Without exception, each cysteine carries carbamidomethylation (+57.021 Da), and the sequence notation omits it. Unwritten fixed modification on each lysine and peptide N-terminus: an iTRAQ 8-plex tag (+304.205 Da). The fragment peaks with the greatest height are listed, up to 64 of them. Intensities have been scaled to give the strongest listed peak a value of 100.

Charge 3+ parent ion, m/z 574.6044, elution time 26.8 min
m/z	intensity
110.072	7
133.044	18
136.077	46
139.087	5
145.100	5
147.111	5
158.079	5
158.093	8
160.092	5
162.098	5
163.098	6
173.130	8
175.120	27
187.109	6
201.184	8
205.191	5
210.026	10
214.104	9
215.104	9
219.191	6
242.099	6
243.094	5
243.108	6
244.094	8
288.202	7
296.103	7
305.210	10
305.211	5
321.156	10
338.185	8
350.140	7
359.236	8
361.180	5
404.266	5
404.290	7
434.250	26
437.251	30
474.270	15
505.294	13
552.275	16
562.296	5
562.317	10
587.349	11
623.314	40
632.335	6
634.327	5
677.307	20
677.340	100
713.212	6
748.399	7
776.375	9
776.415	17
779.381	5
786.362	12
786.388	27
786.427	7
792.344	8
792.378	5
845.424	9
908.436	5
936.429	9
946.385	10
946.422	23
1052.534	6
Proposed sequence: EAGDVCYADVYR
Posterior probability: 0.99
Modifications: only the fixed ones | Mass error: -6.9 ppm | Intensity explained: 59% | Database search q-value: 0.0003 | Precursor neutral mass: 1720.791 Da
Peaks accounted for: y1 = 175.120, y2 = 338.185, y3 = 437.251, y4 = 552.275, y5 = 623.314, y6 = 786.388, y7 = 946.422, b1 = 434.250, b2 = 505.294, b3 = 562.317, b4 = 677.340, b5 = 776.415, b6 = 936.429, y1-NH3 = 158.093, y2-NH3 = 321.156, internal DV-CO = 187.109, internal DV = 215.104, internal AGD = 244.094, C(cam) immonium = 133.044, Y immonium = 136.077, cleaved tag = 305.211

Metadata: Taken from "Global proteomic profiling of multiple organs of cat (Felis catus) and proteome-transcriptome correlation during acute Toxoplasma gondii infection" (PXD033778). The sample material stems from Felis catus. Conditions of this sample: time: 7 days post-infection. Digestion of the proteins employed trypsin. Run on TripleTOF 5600.